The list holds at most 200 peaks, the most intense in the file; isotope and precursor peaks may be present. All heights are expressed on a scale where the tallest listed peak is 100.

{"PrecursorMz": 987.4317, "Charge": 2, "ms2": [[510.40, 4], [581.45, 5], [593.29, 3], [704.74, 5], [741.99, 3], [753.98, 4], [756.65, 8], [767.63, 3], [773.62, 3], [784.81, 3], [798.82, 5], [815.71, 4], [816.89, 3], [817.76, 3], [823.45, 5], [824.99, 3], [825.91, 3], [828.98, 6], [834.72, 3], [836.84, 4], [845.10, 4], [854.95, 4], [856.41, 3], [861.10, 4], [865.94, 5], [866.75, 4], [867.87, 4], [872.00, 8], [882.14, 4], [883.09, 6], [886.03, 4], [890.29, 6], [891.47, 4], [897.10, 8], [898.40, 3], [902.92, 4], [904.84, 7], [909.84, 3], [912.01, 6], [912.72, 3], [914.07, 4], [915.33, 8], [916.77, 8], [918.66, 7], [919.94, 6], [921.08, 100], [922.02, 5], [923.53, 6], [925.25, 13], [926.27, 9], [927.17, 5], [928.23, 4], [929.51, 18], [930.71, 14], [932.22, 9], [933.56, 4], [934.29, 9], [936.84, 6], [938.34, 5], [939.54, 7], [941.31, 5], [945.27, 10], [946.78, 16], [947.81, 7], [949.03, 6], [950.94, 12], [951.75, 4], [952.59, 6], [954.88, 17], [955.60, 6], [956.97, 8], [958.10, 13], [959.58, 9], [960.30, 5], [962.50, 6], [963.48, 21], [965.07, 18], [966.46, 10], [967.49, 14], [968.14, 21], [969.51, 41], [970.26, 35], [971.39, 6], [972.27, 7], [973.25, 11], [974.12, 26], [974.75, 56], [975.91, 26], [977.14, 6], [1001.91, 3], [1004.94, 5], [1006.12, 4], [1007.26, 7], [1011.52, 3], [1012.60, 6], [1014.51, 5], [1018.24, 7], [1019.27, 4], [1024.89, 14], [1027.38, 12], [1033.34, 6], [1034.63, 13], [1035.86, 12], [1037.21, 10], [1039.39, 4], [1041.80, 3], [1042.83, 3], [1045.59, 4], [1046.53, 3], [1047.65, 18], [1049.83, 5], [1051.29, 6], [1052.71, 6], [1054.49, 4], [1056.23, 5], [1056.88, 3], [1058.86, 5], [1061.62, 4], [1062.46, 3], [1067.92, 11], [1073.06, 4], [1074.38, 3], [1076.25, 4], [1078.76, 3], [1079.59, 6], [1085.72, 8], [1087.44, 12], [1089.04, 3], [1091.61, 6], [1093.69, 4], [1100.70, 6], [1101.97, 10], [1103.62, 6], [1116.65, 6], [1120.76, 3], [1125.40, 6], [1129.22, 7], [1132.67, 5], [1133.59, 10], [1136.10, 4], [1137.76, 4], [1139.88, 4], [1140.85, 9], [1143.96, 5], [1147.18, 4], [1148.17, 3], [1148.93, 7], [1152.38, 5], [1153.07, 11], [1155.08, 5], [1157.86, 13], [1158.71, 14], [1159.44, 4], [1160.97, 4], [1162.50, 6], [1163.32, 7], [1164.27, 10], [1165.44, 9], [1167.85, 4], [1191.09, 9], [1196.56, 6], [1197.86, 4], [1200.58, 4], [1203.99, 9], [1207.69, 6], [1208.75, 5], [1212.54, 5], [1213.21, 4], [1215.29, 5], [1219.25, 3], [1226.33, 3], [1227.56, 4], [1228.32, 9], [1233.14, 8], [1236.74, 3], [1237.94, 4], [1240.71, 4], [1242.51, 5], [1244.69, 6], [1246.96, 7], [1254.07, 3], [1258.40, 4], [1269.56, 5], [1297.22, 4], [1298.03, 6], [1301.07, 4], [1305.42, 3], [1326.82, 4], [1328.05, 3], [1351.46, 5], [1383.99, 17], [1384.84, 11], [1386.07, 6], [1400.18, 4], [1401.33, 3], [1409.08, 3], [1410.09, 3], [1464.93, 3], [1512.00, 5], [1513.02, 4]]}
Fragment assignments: {"921.08": "y15-H2O^2", "945.27": "b8-H2O", "963.48": "b8", "1011.52": "y8"}
Suggested sequence: DEAFQGWEDEWASLYK (prob. 90%)
PTMs: none | Formula: C91H120N20O30 | Calculated monoisotopic mass: 1972.8479 Da | Precursor mass error: +0.5 ppm | Intensity explained: 9% | Cleavages seen: 1 of 15 | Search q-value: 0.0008 | Precursor neutral mass: 1972.849 Da | Stretches of unproven order: D1-E8, D9-K16

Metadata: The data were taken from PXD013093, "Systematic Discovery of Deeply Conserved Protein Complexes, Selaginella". Organism of origin: Selaginella moellendorffii. Sample conditions: run type: fraction series; material: green tissue; extract: native protein extract, size exclusion chromatography; fraction: SEC fraction 04. The proteins were cleaved with trypsin. For these measurements the instrument was Orbitrap Fusion Lumos. Expect fragment mass errors of up to 0.5 m/z.